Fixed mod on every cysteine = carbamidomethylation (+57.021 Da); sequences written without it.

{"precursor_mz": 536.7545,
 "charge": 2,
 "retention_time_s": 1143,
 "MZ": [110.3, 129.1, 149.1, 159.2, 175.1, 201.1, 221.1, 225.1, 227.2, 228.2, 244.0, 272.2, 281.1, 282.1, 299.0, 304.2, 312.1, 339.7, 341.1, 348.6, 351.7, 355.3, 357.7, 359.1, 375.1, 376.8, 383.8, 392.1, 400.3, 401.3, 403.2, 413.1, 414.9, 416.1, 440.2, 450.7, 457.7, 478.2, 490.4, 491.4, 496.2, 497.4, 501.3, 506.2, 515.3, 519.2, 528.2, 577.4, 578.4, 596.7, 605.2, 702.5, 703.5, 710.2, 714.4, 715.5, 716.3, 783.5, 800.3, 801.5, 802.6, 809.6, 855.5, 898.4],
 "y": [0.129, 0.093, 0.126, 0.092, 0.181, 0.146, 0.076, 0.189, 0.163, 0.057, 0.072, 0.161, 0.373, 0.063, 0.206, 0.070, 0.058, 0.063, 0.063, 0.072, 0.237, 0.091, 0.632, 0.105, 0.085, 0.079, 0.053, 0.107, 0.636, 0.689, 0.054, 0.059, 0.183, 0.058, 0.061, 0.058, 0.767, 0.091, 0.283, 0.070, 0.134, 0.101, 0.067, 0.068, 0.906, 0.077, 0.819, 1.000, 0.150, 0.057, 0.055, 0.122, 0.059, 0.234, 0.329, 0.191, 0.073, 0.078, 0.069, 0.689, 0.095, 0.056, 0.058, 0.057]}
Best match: [Carbamyl]-DISHSSVER
Probability: 80%
Runners-up: something unlisted [20%]
Precursor neutral mass: 1071.494 Da
Assigned peaks: 175.1: y1 +R | 304.2: y2 +E | 403.2: y3 +V | 490.4: y4 +S | 577.4: y5 +S | 714.4: y6 +H | 357.7: y6 2+ | 801.5: y7 +S | 401.3: y7 2+ | 457.7: y8 2+ +I | 159.2: b1 +[Carbamyl]-D | 272.2: b2 +I | 359.1: b3 +S | 496.2: b4 +H | 898.4: b8 | 783.5: y7-H2O | 478.2: b4-H2O | 528.2: prec-H2O 2+ | 110.3: imm(H) | 491.4: y4 isotope | 578.4: y5 isotope | 715.5: y6 isotope | 802.6: y7 isotope

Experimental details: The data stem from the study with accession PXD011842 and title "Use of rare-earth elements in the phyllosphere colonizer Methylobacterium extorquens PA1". The biological material was derived from Methylorubrum extorquens PA1. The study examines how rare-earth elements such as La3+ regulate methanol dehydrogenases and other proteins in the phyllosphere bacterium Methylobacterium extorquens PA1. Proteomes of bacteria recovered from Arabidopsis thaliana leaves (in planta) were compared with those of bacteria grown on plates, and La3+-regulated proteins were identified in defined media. The sample: strain: PA1; material: bacterial cells. Cleavage enzyme: trypsin. Tandem mass spectra were obtained on Orbitrap Fusion by means of HCD fragmentation. Fragments were measured at unit resolution, so match them within 0.5 m/z.